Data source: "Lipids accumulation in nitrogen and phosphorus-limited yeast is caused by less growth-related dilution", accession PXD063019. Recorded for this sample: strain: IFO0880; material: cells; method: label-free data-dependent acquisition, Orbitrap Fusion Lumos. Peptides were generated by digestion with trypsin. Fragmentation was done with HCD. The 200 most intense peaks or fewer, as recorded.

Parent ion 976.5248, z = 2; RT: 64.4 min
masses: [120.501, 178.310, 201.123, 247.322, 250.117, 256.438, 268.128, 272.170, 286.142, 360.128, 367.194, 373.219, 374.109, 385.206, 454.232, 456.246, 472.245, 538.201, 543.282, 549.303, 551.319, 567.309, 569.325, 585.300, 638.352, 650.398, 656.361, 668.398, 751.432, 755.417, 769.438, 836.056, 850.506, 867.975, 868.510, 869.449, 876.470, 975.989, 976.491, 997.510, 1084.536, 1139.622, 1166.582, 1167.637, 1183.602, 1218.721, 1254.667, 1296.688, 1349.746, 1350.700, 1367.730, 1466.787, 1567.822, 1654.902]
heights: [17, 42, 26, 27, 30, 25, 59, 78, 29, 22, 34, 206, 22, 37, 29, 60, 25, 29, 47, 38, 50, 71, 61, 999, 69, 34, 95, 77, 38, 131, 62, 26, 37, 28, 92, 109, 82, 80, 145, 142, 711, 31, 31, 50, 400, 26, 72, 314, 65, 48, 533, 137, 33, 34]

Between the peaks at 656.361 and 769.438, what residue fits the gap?
A gap of 113.077 fits leucine or isoleucine (L/I), residue mass 113.084.

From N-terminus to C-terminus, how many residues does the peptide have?
Residues: 19.

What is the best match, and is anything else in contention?
LSPSTVALVSQNGIPDTPR
Conf.: 99%
Next best: none

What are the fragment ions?
201.123 = b2, 268.128 = internal PST-H2O, 272.170 = y2, 286.142 = internal PST, 367.194 = b4-H2O, 373.219 = y3, 385.206 = b4, 456.246 = internal PSTVA, 567.309 = b6-H2O, 569.325 = internal PSTVAL, 585.300 = y5, 638.352 = b7-H2O, 656.361 = b7, 751.432 = b8-H2O, 755.417 = y7, 769.438 = b8, 850.506 = b9-H2O, 868.510 = b9, 869.449 = y8, 876.470 = y17²⁺, 997.510 = y9, 1084.536 = y10, 1166.582 = y11-NH3, 1183.602 = y11, 1254.667 = b13, 1296.688 = y12, 1349.746 = b14-H2O, 1350.700 = b14-NH3, 1367.730 = b14, 1466.787 = y14, 1567.822 = y15, 1654.902 = y16

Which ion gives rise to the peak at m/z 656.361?
m/z 656.361 is identified as b7, representing the first 7 residues (LSPSTVA), charge 1+.

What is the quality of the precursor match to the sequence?
Since the calculated m/z is 976.5260, the error works out to -1.2 ppm.